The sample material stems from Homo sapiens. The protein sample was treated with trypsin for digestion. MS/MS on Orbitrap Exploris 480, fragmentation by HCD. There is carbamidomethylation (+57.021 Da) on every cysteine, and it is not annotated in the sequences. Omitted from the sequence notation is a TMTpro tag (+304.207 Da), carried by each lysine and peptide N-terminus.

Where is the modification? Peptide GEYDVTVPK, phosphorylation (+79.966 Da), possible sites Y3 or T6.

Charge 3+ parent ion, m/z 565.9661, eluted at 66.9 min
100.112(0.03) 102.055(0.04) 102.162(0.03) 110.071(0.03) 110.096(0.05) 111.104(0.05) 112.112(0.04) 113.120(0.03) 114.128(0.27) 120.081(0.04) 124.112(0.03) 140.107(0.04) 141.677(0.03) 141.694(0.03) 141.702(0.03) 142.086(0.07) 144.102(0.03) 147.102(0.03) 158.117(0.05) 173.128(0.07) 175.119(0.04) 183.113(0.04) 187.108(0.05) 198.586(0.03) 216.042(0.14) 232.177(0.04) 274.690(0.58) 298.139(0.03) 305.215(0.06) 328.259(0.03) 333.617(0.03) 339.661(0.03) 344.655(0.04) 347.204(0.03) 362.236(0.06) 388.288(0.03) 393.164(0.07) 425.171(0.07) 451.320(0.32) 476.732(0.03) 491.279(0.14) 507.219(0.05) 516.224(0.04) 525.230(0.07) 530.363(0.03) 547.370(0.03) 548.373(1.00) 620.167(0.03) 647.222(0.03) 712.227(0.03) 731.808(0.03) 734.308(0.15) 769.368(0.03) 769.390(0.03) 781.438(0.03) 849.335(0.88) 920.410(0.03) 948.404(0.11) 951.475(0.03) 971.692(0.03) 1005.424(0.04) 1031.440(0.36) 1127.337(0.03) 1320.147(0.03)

Checked against b3 at 734.308, b4 at 849.335 and b5 at 948.404: Y3 fits, no fit for T6. Answer: Y3 (GEY[Phospho]DVTVPK).

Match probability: 99%
Peak labels: 102.055 -> imm E, 216.042 -> imm Y(ph), 274.690 -> y2²⁺, 305.215 -> cleaved tag, 362.236 -> b1, 451.320 -> y1, 491.279 -> b2, 530.363 -> y2-H2O, 548.373 -> y2, 734.308 -> b3, 849.335 -> b4, 920.410 -> a5, 948.404 -> b5, 1031.440 -> b6-H2O